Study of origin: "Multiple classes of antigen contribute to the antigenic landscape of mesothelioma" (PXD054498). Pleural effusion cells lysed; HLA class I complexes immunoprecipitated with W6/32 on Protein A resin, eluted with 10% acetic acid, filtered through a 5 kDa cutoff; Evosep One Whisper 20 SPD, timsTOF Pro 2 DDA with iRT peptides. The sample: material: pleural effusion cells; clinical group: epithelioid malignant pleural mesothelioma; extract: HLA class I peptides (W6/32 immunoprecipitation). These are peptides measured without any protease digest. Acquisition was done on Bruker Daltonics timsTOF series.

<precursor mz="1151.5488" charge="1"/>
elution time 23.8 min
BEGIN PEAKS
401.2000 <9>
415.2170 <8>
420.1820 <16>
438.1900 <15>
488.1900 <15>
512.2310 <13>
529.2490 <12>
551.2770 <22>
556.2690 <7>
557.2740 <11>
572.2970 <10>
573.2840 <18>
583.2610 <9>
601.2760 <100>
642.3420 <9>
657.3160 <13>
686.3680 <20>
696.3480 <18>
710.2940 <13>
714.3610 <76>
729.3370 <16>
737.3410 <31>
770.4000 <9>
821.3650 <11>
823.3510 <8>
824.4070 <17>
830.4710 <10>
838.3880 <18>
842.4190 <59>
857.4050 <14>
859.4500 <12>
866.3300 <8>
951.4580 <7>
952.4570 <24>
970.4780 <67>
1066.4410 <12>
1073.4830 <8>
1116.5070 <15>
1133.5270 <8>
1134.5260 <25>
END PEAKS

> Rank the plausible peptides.
AEITGEIQQY
Assignment confidence: 0.99

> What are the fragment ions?
401.20: internal EITG
415.22: b4
420.18: y3-H2O
438.19: y3
551.28: y4
573.28: a6
583.26: b6-H2O
601.28: b6
686.37: a7
696.35: b7-H2O
714.36: b7
737.34: y6
821.37: y7-NH3
824.41: b8-H2O
838.39: y7
842.42: b8
952.46: b9-H2O
970.48: b9
1133.53: precursor-H2O
1134.53: precursor-NH3

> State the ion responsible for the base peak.
m/z 601.2760 = b6; the first 6 residues (AEITGE), charge 1+.

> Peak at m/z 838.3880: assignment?
The ion observed at m/z 838.3880 is y7. It represents the last 7 residues (TGEIQQY), charge 1+.

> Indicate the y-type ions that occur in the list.
y3, y4, y6 and y7.